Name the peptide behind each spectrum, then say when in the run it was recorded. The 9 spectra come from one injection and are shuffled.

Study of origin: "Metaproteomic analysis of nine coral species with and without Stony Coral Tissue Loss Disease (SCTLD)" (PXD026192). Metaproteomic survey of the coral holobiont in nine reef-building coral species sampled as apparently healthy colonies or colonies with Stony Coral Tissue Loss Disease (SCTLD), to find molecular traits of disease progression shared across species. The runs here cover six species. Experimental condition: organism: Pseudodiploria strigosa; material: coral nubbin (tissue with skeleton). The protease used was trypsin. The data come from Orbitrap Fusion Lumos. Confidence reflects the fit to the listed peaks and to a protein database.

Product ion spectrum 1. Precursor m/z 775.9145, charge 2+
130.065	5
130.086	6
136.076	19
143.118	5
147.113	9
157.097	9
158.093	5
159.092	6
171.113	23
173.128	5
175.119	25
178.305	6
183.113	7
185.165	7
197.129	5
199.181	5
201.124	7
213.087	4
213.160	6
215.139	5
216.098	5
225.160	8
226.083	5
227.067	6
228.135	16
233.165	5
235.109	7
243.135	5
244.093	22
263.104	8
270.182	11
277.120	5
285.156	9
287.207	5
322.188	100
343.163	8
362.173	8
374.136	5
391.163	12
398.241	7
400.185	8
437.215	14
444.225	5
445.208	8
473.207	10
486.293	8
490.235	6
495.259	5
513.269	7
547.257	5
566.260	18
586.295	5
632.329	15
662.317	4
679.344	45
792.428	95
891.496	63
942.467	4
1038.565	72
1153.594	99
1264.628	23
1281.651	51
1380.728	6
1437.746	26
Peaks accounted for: 175.119 [y1 +R], 322.188 [y2 +F], 437.215 [y3 +D], 566.260 [y4 +E], 679.344 [y5 +L], 792.428 [y6 +L], 891.496 [y7 +V], 1038.565 [y8 +F], 1153.594 [y9 +D], 1281.651 [y10 +Q], 1380.728 [y11 +V], 1437.746 [y12 +G], 171.113 [b2 +IG], 270.182 [b3 +V], 398.241 [b4 +Q], 513.269 [b5 +D], 158.093 [y1-NH3], 662.317 [y5-NH3], 1264.628 [y10-NH3], 632.329 [y10-H2O^2+], 495.259 [b5-H2O], 143.118 [a2], 157.097 [internal GV], 185.165 [internal VL-CO], 213.160 [internal VL], 215.139 [internal LE-CO], 216.098 [internal QD-CO], 228.135 [internal VQ], 235.109 [internal DF-CO], 243.135 [internal LE], 244.093 [internal QD], 263.104 [internal DF], 285.156 [internal GVQ], 343.163 [internal VQD], 362.173 [internal DFV], 391.163 [internal QDF], 400.185 [internal GVQD]
Candidate sequences:
  IGVQDFVLLEDFR (confidence 0.99)
RT (min): 67.7

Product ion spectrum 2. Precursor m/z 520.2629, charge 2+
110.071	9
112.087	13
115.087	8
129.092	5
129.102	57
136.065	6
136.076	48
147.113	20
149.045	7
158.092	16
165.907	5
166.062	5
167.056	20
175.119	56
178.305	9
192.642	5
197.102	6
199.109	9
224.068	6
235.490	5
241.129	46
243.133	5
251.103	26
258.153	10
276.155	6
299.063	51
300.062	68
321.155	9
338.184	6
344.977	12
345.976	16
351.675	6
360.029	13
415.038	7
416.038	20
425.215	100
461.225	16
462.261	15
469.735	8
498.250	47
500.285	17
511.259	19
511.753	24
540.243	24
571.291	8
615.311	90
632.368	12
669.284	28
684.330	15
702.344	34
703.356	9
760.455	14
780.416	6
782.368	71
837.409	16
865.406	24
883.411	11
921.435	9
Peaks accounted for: 175.119 [y1 +R], 338.184 [y2 +Y], 425.215 [y3 +S], 540.243 [y4 +D], 669.284 [y5 +E], 782.368 [y6 +L], 469.735 [y7^2+ +R], 258.153 [b2 +TR], 500.285 [b4 +LE], 615.311 [b5 +D], 702.344 [b6 +S], 351.675 [b6^2+], 865.406 [b7 +Y], 158.092 [y1-NH3], 321.155 [y2-NH3], 921.435 [y7-NH3], 461.225 [y7-NH3^2+], 241.129 [b2-NH3], 684.330 [b6-H2O], 837.409 [a7], 511.259 [parent-H2O^2+], 511.753 [parent-NH3^2+], 243.133 [internal LE], 251.103 [internal SY], 112.087 [R-NH3 immonium], 136.076 [Y immonium]
Candidate sequences:
  TRLEDSYR (confidence 0.99)
RT (min): 20.9

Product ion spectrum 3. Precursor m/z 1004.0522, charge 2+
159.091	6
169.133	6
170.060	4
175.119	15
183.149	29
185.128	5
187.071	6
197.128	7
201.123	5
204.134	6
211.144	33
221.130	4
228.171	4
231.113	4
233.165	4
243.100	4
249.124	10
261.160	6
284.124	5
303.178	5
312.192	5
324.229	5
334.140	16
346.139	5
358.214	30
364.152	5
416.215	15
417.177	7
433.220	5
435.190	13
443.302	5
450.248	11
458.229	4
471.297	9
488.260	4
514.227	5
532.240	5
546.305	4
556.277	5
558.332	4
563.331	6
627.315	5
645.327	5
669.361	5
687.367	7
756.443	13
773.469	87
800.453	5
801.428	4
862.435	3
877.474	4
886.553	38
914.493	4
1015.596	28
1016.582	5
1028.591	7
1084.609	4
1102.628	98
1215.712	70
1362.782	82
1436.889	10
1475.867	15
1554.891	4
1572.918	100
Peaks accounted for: 175.119 [y1 +R], 303.178 [y2 +Q], 450.248 [y3 +F], 563.331 [y4 +L], 773.469 [y6 +PI], 886.553 [y7 +I], 1015.596 [y8 +E], 1102.628 [y9 +S], 1215.712 [y10 +L], 1362.782 [y11 +F], 1475.867 [y12 +I], 1572.918 [y13 +P], 187.071 [b2 +AD], 334.140 [b3 +F], 435.190 [b4 +T], 532.240 [b5 +P], 645.327 [b6 +I], 433.220 [y3-NH3], 546.305 [y4-NH3], 756.443 [y6-NH3], 1084.609 [y9-H2O], 417.177 [b4-H2O], 514.227 [b5-H2O], 627.315 [b6-H2O], 183.149 [internal PI-CO], 201.123 [internal LS], 211.144 [internal PI], 221.130 [internal FT-CO], 231.113 [internal FT-H2O], 233.165 [internal IF-CO], 249.124 [internal FT], 261.160 [internal IF], 312.192 [internal TPI], 324.229 [internal IPI], 346.139 [internal DFT-H2O], 358.214 [internal PIF], 364.152 [internal DFT], 471.297 [internal PIFL], 558.332 [internal PIFLS]
Candidate sequences:
  ADFTPIFLSEIPILFQR (confidence 0.99)
RT (min): 73.6

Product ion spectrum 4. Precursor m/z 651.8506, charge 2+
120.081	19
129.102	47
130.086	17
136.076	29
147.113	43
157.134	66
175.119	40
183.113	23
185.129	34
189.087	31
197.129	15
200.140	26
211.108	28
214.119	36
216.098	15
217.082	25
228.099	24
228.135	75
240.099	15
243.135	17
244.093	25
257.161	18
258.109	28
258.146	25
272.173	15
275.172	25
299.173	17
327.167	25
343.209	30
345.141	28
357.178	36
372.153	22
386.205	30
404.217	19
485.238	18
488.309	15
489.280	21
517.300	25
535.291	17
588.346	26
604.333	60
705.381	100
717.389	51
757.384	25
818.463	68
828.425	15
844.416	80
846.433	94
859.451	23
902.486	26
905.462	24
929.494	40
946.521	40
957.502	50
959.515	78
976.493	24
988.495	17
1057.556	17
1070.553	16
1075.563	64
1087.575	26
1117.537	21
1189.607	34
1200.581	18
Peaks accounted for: 147.113 [y1 +K], 275.172 [y2 +Q], 404.217 [y3 +E], 517.300 [y4 +L], 604.333 [y5 +S], 705.381 [y6 +T], 818.463 [y7 +L], 946.521 [y8 +Q], 1075.563 [y9 +E], 1189.607 [y10 +N], 228.135 [b2 +IN], 357.178 [b3 +E], 485.238 [b4 +Q], 129.102 [y1-H2O], 130.086 [y1-NH3], 257.161 [y2-H2O], 258.146 [y2-NH3], 386.205 [y3-H2O], 929.494 [y8-NH3], 1057.556 [y9-H2O], 211.108 [b2-NH3], 200.140 [a2], 372.153 [internal NEQ]
Candidate sequences:
  INEQLTSLEQK (confidence 0.99)
RT (min): 33.8

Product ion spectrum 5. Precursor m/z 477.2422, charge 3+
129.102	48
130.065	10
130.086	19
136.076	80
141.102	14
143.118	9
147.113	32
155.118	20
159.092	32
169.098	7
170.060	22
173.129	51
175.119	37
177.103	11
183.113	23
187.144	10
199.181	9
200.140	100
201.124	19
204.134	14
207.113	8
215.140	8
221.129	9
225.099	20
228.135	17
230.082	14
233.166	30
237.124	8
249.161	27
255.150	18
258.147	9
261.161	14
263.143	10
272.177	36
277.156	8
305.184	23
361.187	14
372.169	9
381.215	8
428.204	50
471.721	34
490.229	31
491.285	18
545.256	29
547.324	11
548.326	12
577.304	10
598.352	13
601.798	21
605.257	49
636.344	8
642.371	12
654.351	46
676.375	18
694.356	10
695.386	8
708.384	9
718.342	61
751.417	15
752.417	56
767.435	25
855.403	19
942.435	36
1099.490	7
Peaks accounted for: 175.119 [y1 +R], 361.187 [y3 +GE], 490.229 [y4 +E], 605.257 [y5 +D], 718.342 [y6 +L], 855.403 [y7 +H], 428.204 [y7^2+], 942.435 [y8 +S], 471.721 [y8^2+], 545.256 [y9^2+ +F], 601.798 [y10^2+ +L], 228.135 [b2 +NI], 200.140 [a2], 372.169 [internal FSH]
Candidate sequences:
  NILFSHLDEGER (confidence 0.99)
RT (min): 38.7

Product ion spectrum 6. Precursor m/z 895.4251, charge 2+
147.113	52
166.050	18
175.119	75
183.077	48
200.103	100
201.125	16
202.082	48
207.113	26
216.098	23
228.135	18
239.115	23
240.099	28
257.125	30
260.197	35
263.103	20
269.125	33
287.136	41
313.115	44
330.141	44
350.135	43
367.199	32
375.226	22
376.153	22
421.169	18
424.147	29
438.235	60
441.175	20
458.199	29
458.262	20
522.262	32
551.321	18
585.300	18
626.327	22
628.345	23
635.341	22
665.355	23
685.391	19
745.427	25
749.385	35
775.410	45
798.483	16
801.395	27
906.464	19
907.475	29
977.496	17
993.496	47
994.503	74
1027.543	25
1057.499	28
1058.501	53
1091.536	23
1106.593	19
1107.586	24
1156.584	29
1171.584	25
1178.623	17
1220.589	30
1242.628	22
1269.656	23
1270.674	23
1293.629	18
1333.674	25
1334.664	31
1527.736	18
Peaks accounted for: 147.113 [y1 +K], 367.199 [y3 +GY], 438.235 [y4 +A], 551.321 [y5 +I], 665.355 [y6 +N], 1057.499 [y10], 200.103 [b2 +AQ], 287.136 [b3 +S], 906.464 [y9-CH4SO], 993.496 [y10-CH4SO], 183.077 [b2-NH3], 269.125 [b3-H2O], 350.135 [internal SFD]
Candidate sequences:
  AQSFDALSSM(ox)ANIAGYK (confidence 0.99)
RT (min): 44.5

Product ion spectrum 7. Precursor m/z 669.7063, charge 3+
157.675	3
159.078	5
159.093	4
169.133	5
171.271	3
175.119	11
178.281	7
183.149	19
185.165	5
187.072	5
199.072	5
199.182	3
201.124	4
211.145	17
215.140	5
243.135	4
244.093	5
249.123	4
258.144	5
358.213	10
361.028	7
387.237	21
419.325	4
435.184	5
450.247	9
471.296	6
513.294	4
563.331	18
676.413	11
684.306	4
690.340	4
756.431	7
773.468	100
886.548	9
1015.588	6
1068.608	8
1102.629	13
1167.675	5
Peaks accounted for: 175.119 [y1 +R], 450.247 [y3 +FQ], 563.331 [y4 +L], 676.413 [y5 +I], 773.468 [y6 +P], 387.237 [y6^2+], 886.548 [y7 +I], 1015.588 [y8 +E], 1102.629 [y9 +S], 187.072 [b2 +AD], 435.184 [b4 +FT], 756.431 [y6-NH3], 159.078 [a2], 183.149 [internal PI-CO], 201.124 [internal LS], 211.145 [internal PI], 215.140 [internal EI-CO], 243.135 [internal EI], 249.123 [internal FT], 358.213 [internal PIF], 471.296 [internal PIFL]
Candidate sequences:
  ADFTPIFLSEIPILFQR (confidence 0.99)
RT (min): 73.6

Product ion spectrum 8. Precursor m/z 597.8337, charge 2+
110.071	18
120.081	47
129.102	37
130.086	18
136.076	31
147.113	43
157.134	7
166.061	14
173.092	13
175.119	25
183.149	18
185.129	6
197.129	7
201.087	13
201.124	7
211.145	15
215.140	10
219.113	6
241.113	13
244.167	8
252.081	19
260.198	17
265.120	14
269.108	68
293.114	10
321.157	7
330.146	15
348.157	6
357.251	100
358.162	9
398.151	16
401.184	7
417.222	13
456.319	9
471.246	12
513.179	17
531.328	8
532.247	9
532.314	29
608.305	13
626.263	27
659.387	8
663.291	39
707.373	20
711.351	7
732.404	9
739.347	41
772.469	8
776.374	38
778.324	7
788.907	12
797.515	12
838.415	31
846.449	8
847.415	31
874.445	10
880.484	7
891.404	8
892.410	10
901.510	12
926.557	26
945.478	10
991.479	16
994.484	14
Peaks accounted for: 147.113 [y1 +K], 260.198 [y2 +L], 357.251 [y3 +P], 456.319 [y4 +V], 797.515 [y7 +DIL], 926.557 [y8 +E], 532.314 [y9^2+ +H], 269.108 [b2 +MH], 398.151 [b3 +E], 513.179 [b4 +D], 626.263 [b5 +I], 739.347 [b6 +L], 838.415 [b7 +V], 129.102 [y1-H2O], 130.086 [y1-NH3], 241.113 [a2], 711.351 [a6], 183.149 [internal PL-CO], 197.129 [internal VP], 211.145 [internal PL], 358.162 [internal EDI], 471.246 [internal EDIL], 110.071 [H immonium]
Candidate sequences:
  MHEDILVPLK (confidence 0.99)
RT (min): 39.0

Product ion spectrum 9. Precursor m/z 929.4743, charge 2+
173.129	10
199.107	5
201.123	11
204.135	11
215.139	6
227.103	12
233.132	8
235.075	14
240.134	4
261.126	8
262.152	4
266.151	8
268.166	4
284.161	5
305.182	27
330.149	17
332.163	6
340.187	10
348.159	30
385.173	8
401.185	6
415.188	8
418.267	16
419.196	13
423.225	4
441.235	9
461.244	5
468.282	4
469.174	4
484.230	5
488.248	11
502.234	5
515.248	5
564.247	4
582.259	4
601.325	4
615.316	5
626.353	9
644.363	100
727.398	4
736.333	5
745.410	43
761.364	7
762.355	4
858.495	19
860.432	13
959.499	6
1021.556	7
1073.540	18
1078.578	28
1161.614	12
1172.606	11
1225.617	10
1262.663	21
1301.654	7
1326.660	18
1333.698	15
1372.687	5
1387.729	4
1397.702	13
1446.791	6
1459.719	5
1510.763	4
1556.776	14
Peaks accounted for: 204.135 [y2 +GK], 305.182 [y3 +T], 418.267 [y4 +I], 644.363 [y6 +PE], 745.410 [y7 +T], 858.495 [y8 +I], 1021.556 [y9 +Y], 1078.578 [y10 +G], 1225.617 [y11 +M(ox)], 1326.660 [y12 +T], 1397.702 [y13 +A], 201.123 [b2 +IS], 348.159 [b3 +M(ox)], 461.244 [b4 +L], 626.353 [y6-H2O], 727.398 [y7-H2O], 1161.614 [y11-CH4SO], 1262.663 [y12-CH4SO], 1333.698 [y13-CH4SO], 1446.791 [y14-CH4SO], 284.161 [b3-CH4SO], 330.149 [b3-H2O], 468.282 [b5-CH4SO], 615.316 [b6-H2O], 762.355 [b7-H2O], 173.129 [a2], 199.107 [internal TP], 215.139 [internal IT], 227.103 [internal PE], 233.132 [internal M(ox)L-CO], 235.075 [internal SM(ox)], 261.126 [internal M(ox)L], 332.163 [internal M(ox)LA], 340.187 [internal PEI], 419.196 [internal SM(ox)LA], 441.235 [internal ITPE], 469.174 [internal TM(ox)GY]
Candidate sequences:
  ISM(ox)LATM(ox)GYITPEITGK (confidence 0.99)
RT (min): 46.3